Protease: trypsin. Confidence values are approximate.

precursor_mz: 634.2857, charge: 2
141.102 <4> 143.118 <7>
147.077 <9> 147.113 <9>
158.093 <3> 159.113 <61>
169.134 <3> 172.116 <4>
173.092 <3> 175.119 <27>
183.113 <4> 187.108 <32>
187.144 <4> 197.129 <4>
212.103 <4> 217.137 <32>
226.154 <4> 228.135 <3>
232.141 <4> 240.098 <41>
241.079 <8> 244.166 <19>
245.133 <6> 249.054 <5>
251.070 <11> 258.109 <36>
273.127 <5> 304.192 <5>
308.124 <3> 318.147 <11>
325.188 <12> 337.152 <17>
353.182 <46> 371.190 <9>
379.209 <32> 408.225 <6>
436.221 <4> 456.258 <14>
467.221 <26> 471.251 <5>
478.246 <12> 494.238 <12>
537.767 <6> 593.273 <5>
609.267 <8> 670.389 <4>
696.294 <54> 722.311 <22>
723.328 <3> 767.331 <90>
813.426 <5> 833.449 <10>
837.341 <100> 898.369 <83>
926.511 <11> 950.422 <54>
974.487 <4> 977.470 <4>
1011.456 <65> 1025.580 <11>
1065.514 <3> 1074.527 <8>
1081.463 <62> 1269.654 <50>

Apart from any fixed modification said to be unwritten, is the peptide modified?
No, there is none to report.

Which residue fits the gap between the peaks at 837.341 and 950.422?
The interval measures 113.081 and matches leucine or isoleucine (L/I), residue mass 113.084.

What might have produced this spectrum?
SVMIDEDMTAR 99%

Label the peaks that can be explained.
175.12  y1
478.25  y4
593.27  y5
722.31  y6
837.34  y7
950.42  y8
1081.46  y9
187.11  b2
318.15  b3
158.09  y1-NH3
159.11  a2

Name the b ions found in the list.
b2 and b3.

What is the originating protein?
Scaffold protein ILK (ILK, Q13418), residues 324 to 334.

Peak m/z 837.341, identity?
m/z 837.341 is y7: the last 7 residues (DEDMTAR), charge 1+.

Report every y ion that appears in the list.
y1, y4, y5, y6, y7, y8 and y9.